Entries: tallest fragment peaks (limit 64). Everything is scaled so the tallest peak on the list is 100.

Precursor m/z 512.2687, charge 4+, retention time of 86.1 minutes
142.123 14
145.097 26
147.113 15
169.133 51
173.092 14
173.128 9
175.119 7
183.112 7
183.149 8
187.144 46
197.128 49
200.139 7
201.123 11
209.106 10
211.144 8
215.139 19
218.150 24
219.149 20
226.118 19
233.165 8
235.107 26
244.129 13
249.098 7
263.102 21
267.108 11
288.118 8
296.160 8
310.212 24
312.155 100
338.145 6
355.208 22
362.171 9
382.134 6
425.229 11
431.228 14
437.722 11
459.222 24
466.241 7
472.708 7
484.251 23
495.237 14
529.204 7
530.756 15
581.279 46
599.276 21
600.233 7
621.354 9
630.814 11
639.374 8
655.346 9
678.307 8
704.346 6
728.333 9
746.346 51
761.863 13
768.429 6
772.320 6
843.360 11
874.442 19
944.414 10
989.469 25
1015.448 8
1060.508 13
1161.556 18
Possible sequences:
  ITLPVDFVTADKFDEHAK (almost certain, 99%)
Calculated monoisotopic mass: 2045.0470 Da
Error: -0.6 ppm
Share of listed intensity explained: 78%
Cleavages seen: 14 of 17
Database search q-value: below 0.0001
Observed mass: 2045.046 Da
Assigned peaks: {"internal TA-CO": 145.097, "y1": 147.113, "internal TA": 173.092, "internal LP-CO": 183.149, "a2": 187.144, "b2-H2O": 197.128, "y2-H2O": 200.139, "y2-NH3": 201.123, "internal LP": 211.144, "b2": 215.139, "y2": 218.150, "internal DF-CO": 235.107, "internal DK": 244.129, "internal EH-H2O": 249.098, "internal DF": 263.102, "internal EH": 267.108, "internal TAD": 288.118, "b3-H2O": 310.212, "internal PVD": 312.155, "internal EHA": 338.145, "y3": 355.208, "internal VDF": 362.171, "internal DEH": 382.134, "y7 2+": 437.722, "internal PVDF": 459.222, "y4-H2O": 466.241, "y4": 484.251, "y8 2+": 495.237, "internal FDEH": 529.204, "y9 2+": 530.756, "y10 2+": 581.279, "y5": 599.276, "b6-H2O": 621.354, "y11 2+": 630.814, "b6": 639.374, "y12 2+": 704.346, "y6-H2O": 728.333, "y6": 746.346, "y13 2+": 761.863, "b7-H2O": 768.429, "y7": 874.442, "y8": 989.469, "y9": 1060.508, "y10": 1161.556}

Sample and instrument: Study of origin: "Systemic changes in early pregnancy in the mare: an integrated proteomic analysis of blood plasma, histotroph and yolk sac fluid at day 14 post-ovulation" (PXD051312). The sample derives from Equus caballus. Digested with trypsin. Ions fragmented via HCD.